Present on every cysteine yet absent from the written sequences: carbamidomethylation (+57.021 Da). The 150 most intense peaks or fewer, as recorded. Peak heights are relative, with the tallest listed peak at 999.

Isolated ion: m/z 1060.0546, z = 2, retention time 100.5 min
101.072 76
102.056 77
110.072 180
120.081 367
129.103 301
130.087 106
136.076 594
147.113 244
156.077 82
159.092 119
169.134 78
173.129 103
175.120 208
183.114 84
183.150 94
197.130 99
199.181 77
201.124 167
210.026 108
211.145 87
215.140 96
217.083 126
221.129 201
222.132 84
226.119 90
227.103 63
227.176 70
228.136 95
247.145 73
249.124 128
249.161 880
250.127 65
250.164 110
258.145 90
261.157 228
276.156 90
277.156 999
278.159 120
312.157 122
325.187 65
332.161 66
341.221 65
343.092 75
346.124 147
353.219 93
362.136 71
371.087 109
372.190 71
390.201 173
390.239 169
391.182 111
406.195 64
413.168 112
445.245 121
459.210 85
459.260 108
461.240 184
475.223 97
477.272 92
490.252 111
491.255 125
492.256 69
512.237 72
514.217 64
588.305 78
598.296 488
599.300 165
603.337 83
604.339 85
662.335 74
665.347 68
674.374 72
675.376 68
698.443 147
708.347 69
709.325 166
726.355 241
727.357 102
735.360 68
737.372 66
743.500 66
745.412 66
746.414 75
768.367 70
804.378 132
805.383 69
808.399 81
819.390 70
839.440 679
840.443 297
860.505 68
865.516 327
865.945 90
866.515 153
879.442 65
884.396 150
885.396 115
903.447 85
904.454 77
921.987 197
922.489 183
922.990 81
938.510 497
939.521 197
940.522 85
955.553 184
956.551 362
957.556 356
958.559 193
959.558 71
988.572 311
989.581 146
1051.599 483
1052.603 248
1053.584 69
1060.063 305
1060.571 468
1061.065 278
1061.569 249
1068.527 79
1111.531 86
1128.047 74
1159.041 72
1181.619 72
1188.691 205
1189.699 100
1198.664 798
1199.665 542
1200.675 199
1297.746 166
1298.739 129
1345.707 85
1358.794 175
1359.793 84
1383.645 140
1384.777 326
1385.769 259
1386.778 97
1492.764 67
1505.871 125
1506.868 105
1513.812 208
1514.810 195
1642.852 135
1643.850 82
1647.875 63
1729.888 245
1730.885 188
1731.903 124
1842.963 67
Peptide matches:
1. YIISEESVFLVLQHAEGGK (very strong)
Molecular formula: C97H151N23O30; Calculated mass: 2118.0997 Da; Mass error: -2.4 ppm; Matched intensity: 65%; Cleavages seen: 16 of 18; Organism: Homo sapiens; Observed mass: 2118.095 Da; Residues the ladder does not order: Y1-I2
Annotated peaks:
b2+	277.156
a2+	249.161
y11+	1198.664
y8+	839.440
imm Y	136.076
y11+ M+1	1199.665
y9+	938.510
y6+	598.296
y10+	1051.599
precursor++ M+1	1060.571
imm F	120.081
y13+	1384.777
precursor++	1060.063
y1-H2O+	129.103
y8+ M+1	840.443
precursor++ M+2	1061.065
y13+ M+1	1385.769
precursor++ M+3	1061.569
y10+ M+1	1052.603
y16+	1729.888
y1+	147.113
y7+	726.355
y3+	261.157
y14+	1513.812
y11+ M+2	1200.675
y9+ M+1	939.521
y17++	921.987
y14+ M+1	1514.810
y16+ M+1	1730.885
y5+	461.240
y17++ M+1	922.489
imm H	110.072
y4+	390.201
b3+	390.239
IS internal	201.124
y12+	1297.746
y7-NH3+	709.325
y6+ M+1	599.300
SEE internal	346.124
y15+	1642.852
b7-H2O+	804.378
y12+ M+1	1298.739
SE internal	217.083
y16+ M+2	1731.903
b2+ M+1	278.159
a2+ M+1	250.164
b4-H2O+	459.260
y1-NH3+	130.087
IS-CO internal	173.129
y7+ M+1	727.357
y13+ M+2	1386.778
b4+	477.272
b8-H2O+	903.447
y9+ M+2	940.522
ISEE internal	459.210
IS-H2O internal	183.114
y15+ M+1	1643.850
y17++ M+2	922.990
b9+	1068.527
b5-H2O+	588.305
imm E	102.056
b8-H2O+ M+1	904.454
II-CO internal	199.181
imm Q	101.072
VF internal	247.145
b10+	1181.619
y4-H2O+	372.190
II internal	227.176
y7-H2O+	708.347
b7-H2O+ M+1	805.383
b6+	735.360
y17+	1842.963
VLQ internal	341.221

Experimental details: The sample was obtained from Homo sapiens. Protease for the digest: trypsin. Precursors were fragmented using HCD.